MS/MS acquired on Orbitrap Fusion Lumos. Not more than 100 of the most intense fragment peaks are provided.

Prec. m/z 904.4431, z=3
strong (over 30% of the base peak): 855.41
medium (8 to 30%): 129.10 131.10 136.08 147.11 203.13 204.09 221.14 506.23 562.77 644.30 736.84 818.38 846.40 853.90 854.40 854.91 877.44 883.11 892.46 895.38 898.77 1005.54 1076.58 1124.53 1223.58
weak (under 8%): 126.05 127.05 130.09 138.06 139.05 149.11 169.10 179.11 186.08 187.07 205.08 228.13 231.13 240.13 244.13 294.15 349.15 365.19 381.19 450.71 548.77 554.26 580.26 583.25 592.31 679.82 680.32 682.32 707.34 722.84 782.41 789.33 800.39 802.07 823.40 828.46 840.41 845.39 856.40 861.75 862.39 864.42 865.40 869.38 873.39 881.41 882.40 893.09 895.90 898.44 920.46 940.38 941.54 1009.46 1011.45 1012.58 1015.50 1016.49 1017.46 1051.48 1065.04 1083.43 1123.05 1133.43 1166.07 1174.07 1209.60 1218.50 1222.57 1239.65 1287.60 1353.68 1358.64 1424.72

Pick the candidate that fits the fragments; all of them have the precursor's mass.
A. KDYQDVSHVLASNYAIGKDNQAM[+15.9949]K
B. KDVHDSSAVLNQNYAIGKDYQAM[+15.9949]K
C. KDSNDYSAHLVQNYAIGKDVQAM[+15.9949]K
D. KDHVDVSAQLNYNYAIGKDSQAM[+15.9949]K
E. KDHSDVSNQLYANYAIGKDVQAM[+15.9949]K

Answer E: KDHSDVSNQLYANYAIGKDVQAM[+15.9949]K. Totals of matched b and y ions: 7 for A, 9 for B, 18 for C, 11 for D and 31 for E.

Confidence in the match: 99%
Fragment assignments:
  129.10 y(1)-H2O
  130.09 y(1)-NH3
  136.08 Y immonium
  147.11 y(1)
  244.13 b(2)
  294.15 y(2)
  349.15 int(YAN)
  365.19 y(3)
  381.19 b(3)
  506.23 b(9)++
  554.26 b(10)-NH3++
  562.77 b(10)++
  583.25 b(5)
  592.31 y(5)
  644.30 b(11)++
  679.82 b(12)++
  680.32 b(12)++ isotope
  682.32 b(6)
  707.34 y(6)
  736.84 b(13)++
  818.38 b(14)++
  823.40 y(22)+++
  828.46 y(8)-CH4SO
  853.90 b(15)++
  854.40 b(15)++ isotope
  854.91 b(15)++ 2nd isotope
  861.75 y(23)+++
  883.11 parent-CH4SO+++
  892.46 y(8)
  898.44 parent-H2O+++
  898.77 parent-NH3+++
  941.54 y(9)-CH4SO
  1005.54 y(9)
  1011.45 b(9)
  1012.58 y(10)-CH4SO
  1015.50 y(18)++
  1065.04 y(19)++
  1076.58 y(10)
  1124.53 b(10)
  1166.07 y(21)++
  1174.07 b(21)++
  1209.60 b(22)++
  1239.65 y(11)
  1287.60 b(11)
  1353.68 y(12)
  1358.64 b(12)
  1424.72 y(13)